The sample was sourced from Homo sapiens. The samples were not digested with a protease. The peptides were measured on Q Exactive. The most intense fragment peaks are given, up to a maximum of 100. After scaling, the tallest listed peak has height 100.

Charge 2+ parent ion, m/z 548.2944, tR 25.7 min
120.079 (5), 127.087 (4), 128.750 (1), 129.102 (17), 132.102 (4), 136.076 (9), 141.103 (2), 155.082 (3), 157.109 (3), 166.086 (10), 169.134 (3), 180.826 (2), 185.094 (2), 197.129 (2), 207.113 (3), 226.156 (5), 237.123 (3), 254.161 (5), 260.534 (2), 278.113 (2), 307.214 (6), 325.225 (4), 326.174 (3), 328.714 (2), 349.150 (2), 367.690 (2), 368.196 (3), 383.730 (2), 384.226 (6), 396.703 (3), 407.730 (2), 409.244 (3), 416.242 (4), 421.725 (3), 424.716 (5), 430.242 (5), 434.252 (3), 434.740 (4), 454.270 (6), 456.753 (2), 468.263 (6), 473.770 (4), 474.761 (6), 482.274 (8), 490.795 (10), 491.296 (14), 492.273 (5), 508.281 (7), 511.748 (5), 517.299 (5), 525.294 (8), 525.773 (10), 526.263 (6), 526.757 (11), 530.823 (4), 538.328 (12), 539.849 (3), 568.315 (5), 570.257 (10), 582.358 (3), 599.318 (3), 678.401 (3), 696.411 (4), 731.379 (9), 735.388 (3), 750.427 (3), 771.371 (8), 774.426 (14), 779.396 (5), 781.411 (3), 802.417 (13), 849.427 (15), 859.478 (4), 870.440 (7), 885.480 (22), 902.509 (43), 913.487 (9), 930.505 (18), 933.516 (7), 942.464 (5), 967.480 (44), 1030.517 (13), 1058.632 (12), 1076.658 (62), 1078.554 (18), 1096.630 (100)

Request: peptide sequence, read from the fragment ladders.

For the precursor at m/z 548.2944 in charge state 2+, the neutral mass is 1094.574 Da.

y series, read from the C-terminus, beginning at water plus a proton (19.018):
y1 166.086: +147.068 = F
y2 237.123: +71.037 = A
y ion 771.371: +534.248 = an unassigned stretch
y ion 870.440: +99.069 = V
y ion 967.480: +97.040 = P
The whole peptide (MH+) lies 128.10 above the last y ion, matching K

b series, N-terminal residue first, counted from a proton (1.007):
b2 226.156: +225.149 = possibly K + P
b3 325.225: +99.069 = V
b4 454.270: +129.045 = E
b5 582.358: +128.088 = K
b6 696.411: +114.053 = N
b7 859.478: +163.067 = Y
b8 930.505: +71.027 = A
From the last b ion to the whole peptide (MH+, less water): 147.07 = F

Assigned peptide KPVEKNYAF, theoretical mass 1094.576 Da.

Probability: 99%
Peak labels: 967.480 = y_8, 902.509 = a_8, 930.505 = b_8, 166.086 = y_1, 913.487 = b_8-NH3, 136.076 = immonium Y, 731.379 = internal PVEKNY, 771.371 = y_6, 870.440 = y_7, 307.214 = b_3-H2O, 454.270 = b_4, 568.315 = internal PVEKN, 430.242 = b_7(2+), 226.156 = b_2, 120.079 = immonium F, 325.225 = b_3, 859.478 = b_7, 696.411 = b_6, 237.123 = y_2, 582.358 = b_5, 421.725 = b_7-NH3(2+), 326.174 = internal PVE, 678.401 = b_6-H2O, 456.753 = b_8-H2O(2+), 349.150 = internal NYA